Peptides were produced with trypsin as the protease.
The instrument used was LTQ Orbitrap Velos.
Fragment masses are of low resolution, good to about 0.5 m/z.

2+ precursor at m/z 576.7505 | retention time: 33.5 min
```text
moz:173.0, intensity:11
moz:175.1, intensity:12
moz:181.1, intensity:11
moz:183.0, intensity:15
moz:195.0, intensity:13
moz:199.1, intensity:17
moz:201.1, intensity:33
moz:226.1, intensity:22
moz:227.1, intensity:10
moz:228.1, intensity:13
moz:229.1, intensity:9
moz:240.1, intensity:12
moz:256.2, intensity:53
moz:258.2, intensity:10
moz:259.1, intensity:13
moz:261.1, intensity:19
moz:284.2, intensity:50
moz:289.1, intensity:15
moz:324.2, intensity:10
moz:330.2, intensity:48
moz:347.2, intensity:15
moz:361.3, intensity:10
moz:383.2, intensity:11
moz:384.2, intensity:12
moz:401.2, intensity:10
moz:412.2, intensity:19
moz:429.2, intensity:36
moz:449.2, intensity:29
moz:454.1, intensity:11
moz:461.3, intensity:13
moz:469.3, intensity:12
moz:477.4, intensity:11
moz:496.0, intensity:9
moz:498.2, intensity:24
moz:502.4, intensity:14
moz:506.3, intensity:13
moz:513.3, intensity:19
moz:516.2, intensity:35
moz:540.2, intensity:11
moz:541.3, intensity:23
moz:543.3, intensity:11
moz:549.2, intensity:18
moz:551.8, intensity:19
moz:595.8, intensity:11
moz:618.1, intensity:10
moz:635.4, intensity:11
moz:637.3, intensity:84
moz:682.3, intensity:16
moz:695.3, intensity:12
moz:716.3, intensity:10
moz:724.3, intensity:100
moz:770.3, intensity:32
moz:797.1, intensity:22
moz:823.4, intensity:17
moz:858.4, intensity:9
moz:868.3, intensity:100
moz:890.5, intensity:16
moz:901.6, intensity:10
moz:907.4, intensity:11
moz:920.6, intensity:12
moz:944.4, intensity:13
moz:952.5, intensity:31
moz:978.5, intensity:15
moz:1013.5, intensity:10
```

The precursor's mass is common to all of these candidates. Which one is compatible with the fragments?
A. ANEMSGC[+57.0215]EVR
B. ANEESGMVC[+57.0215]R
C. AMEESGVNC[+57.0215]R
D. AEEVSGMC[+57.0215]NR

The answer is D.

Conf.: good
Explained peaks: [(175.1, "y1"), (289.1, "y2"), (449.2, "y3"), (637.3, "y5"), (724.3, "y6"), (823.4, "y7"), (952.5, "y8"), (541.3, "y9++"), (201.1, "b2"), (330.2, "b3"), (429.2, "b4"), (516.2, "b5"), (978.5, "b9"), (183.0, "b2-H2O"), (401.2, "a4"), (412.2, "y7++ or b4-NH3")]